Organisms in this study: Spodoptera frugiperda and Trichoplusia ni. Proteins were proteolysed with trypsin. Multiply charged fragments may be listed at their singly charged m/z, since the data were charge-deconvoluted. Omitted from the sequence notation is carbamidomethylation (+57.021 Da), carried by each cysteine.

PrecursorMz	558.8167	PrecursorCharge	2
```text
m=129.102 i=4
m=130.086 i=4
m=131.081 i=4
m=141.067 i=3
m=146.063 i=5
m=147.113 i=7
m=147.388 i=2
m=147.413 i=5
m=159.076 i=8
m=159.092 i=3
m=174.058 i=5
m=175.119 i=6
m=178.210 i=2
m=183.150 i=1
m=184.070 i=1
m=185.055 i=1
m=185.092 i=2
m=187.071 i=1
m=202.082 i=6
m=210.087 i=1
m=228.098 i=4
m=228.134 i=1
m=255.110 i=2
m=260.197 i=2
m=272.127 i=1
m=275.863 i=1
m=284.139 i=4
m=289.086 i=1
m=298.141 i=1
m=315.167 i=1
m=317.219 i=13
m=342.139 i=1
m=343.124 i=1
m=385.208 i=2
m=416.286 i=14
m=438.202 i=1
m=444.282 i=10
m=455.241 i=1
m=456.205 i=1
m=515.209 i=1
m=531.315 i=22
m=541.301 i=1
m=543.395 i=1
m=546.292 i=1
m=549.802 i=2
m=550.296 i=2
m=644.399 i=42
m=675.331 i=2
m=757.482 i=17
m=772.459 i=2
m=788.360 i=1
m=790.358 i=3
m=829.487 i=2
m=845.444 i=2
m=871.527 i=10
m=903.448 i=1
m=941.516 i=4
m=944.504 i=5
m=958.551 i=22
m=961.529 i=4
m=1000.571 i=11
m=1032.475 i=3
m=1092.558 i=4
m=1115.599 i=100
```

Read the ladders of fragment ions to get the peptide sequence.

The precursor ion (m/z 558.8167, charge 2+) has a neutral mass of 1115.619 Da.

We read the y series from the C-terminus, starting from water plus a proton (19.018):
y1 147.113: +128.095 = K
y2 260.197: +113.084 = L/I
y3 317.219: +57.022 = G
y4 416.286: +99.067 = V
y5 531.315: +115.029 = D
y6 644.399: +113.084 = L/I
y7 757.482: +113.083 = L/I
y8 871.527: +114.045 = N
y9 958.551: +87.024 = S
How far from the last y ion to MH+? 158.08 = possibly A + S, or G + T

These steps get as far as <158.08>SNLLDVGLK, leaving the gaps open. L is written for L/I.

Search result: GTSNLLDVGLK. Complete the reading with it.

158.08 = GT (calculated 158.069)
Whole peptide: calculated 1115.619 Da, measured 1115.619.

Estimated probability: 99%
Annotated peaks: y(1) = 147.113 | y(2) = 260.197 | y(3) = 317.219 | y(4) = 416.286 | y(5) = 531.315 | y(6) = 644.399 | y(7) = 757.482 | y(8) = 871.527 | y(9) = 958.551 | b(2) = 159.076 | y(1)-H2O = 129.102 | y(1)-NH3 = 130.086 | b(2)-H2O = 141.067 | b(3)-H2O = 228.098 | b(4)-H2O = 342.139 | b(4)-NH3 = 343.124 | b(5)-NH3 = 456.205 | a(2) = 131.081 | int SN-H2O = 184.070 | int SN = 202.082 | int NL = 228.134 | int SNL = 315.167 | int LDVG = 385.208